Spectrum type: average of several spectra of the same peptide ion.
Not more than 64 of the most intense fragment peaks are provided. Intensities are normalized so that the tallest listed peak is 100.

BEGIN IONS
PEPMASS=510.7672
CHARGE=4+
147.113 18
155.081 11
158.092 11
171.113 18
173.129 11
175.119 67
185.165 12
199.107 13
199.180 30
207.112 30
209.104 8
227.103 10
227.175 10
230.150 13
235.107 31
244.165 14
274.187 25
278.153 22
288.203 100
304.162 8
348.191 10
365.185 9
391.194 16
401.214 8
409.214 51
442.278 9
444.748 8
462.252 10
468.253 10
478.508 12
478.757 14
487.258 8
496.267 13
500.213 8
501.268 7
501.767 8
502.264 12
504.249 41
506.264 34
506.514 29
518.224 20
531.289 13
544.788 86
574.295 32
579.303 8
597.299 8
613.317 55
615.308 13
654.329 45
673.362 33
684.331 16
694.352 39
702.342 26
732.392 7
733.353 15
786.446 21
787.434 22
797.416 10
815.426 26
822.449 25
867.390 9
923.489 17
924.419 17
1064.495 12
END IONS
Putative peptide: ESRIESLHAEREVLSER
Probability correct: 99%
PTMs: none
Monoisotopic mass: 2039.0396 Da
Matched intensity: 39%
Protein: Chromosome partition protein MukB (mukB, P22523)
Taxon: Escherichia coli
Peak identities: y9++ = 544.788, y1 = 175.119, y10++ = 613.317, y10+++ = 409.214, parent-H2O++++ = 506.264, parent-NH3++++ = 506.514, b6 = 702.342, b7 = 815.426, a7 = 787.434, y3 = 391.194, b6-H2O = 684.331, y16++++ isotope = 478.757, b5 = 615.308, y16++++ = 478.508, y1-NH3 = 158.092, b4-H2O = 468.253, b7-H2O = 797.416, y7++ = 444.748, b5-H2O = 597.299, y2 = 304.162, y6 = 732.392

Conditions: Species: Escherichia coli. The peptide ions were fragmented by HCD.